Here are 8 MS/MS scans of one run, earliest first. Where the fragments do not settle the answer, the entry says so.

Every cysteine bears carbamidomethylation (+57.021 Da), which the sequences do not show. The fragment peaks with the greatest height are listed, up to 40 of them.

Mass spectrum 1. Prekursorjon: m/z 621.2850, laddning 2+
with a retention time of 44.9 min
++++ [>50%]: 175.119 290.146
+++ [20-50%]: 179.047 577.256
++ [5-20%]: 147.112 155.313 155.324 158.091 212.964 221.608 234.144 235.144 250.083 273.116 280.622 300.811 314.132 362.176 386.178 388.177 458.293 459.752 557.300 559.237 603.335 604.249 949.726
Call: unassigned

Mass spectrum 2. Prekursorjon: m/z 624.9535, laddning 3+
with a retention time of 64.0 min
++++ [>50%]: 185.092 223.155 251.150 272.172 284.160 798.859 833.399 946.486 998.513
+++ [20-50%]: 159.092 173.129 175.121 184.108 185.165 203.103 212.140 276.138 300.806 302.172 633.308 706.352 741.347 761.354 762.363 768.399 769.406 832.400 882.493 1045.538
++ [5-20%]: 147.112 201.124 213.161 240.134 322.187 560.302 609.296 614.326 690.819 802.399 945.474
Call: no peptide assigned

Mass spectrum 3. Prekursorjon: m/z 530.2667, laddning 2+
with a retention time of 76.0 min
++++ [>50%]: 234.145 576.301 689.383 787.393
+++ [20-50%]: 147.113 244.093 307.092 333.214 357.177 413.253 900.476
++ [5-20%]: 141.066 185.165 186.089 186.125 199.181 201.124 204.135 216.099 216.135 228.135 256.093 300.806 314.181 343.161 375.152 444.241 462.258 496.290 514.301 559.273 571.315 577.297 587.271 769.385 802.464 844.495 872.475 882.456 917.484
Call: ENVTGPEVSK
Reliability: 65%
Other possibilities: other (confidence 35%)
Fragment assignments:
147.11 → y1
216.10 → a2
216.14 → y2-H2O
234.15 → y2
244.09 → b2
333.21 → y3
343.16 → b3
444.24 → y4-H2O
462.26 → y4

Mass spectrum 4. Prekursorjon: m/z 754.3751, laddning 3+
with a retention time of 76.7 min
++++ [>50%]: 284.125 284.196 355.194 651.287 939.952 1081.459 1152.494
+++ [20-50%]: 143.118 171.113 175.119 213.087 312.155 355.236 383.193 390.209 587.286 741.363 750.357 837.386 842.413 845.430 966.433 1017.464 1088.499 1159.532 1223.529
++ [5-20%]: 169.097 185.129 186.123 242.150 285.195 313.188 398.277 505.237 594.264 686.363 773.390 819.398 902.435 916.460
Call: no reliable match
A peptide near this m/z would explain some peaks: GILAADESVGTM[Oxidation]GNR/2 at m/z 753.87, with b2 171.11, y1 175.12, b3 284.20, b4 355.24, y5 594.26, y6 651.29, y7 750.36, y8 837.39, y9 966.43, y10 1081.46, y11 1152.49, y12 1223.53

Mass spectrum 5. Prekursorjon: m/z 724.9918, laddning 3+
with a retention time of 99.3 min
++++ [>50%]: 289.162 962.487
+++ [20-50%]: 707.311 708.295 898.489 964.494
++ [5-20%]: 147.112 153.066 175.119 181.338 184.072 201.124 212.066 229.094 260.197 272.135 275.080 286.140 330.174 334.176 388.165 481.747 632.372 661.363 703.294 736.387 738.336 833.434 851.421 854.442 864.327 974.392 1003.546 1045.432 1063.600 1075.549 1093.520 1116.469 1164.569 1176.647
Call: NNPCTNYSM[Oxidation]LPETM[Oxidation]IDLK
Reliability: 90%
Other possibilities: nothing close
Fragment assignments:
147.11 → y1
212.07 → b2-NH3
229.09 → b2
260.20 → y2
481.75 → y8++
703.29 → int PETM[Oxidation]ID
736.39 → y6
864.33 → b7
898.49 → y8-CH4SO
962.49 → y8

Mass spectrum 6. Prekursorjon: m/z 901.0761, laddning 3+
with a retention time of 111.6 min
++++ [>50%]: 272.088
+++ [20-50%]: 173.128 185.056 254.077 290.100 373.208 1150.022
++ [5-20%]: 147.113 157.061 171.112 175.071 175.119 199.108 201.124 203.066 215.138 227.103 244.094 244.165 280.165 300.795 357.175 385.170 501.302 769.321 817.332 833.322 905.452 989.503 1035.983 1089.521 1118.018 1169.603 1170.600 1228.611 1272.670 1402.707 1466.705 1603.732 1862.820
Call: DSSLGGDYM[Oxidation]GVHPM[Oxidation]GLFWSMKPEK
Reliability: 85%
Other possibilities: other (confidence 15%)
Fragment assignments:
147.11 → y1
171.11 → int LG
173.13 → int SL-CO
175.07 → a2
185.06 → b2-H2O
199.11 → int PE-CO
201.12 → int SL
203.07 → b2
227.10 → int PE
272.09 → b3-H2O
290.10 → b3
373.21 → y3
385.17 → b4-H2O
501.30 → y4
905.45 → y7
1118.02 → y20-CH4SO++
1150.02 → y20++
1466.71 → y12

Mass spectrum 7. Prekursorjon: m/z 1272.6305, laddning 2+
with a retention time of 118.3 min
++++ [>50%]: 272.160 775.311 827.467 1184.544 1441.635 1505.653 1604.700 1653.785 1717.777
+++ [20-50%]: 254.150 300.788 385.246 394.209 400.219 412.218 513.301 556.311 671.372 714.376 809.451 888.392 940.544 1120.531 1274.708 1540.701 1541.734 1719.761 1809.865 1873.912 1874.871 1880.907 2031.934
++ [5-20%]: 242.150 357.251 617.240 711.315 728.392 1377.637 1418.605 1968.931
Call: ISALQSAGVIVSM[Oxidation]SPAQLGTCM[Oxidation]YK
Reliability: 99%
Other possibilities: nothing close
Fragment assignments:
242.15 → int LQ
254.15 → b3-H2O
272.16 → b3
357.25 → a4
385.25 → b4
400.22 → int SALQ
513.30 → b5
617.24 → y4
671.37 → b7
711.32 → y6-CH4SO
728.39 → b8
775.31 → y6
809.45 → b9-H2O
827.47 → b9
888.39 → y7
940.54 → b10
1184.54 → y10
1418.61 → y12
1441.64 → y13-CH4SO
1505.65 → y13
1540.70 → y14-CH4SO
1604.70 → y14
1653.79 → y15-CH4SO
1717.78 → y15
2031.93 → y19

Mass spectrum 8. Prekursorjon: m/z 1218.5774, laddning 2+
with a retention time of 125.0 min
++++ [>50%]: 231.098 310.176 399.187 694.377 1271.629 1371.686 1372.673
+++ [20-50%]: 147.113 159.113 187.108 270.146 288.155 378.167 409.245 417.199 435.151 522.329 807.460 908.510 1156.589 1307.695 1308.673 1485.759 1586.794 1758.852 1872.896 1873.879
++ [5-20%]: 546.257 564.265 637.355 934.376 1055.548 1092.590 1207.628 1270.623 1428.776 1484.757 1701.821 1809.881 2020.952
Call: unidentified
A peptide near this m/z would explain some peaks: SVTEFNGDTITNTM[Oxidation]TLGDIVYK/2 at m/z 1218.09, with y1 147.11, b2 187.11, b3 288.16, y2 310.18, y3 409.25, b4 417.20, y4 522.33, b5 564.27, y5 637.36, y6 694.38, y7 807.46, y8 908.51, y9 1055.55, y10 1156.59, y12 1371.69, y13 1484.76

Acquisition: The biological source of the sample is Rattus norvegicus. Sample details: strain: Sprague-Dawley; material: liver; treatment: none (standard diet alone); dose: 0 mg/kg body weight; medium: standard diet; time: 12 weeks. Peptides were produced with trypsin as the protease. The peptide ions were fragmented by HCD; the mass spectrometer was Q Exactive.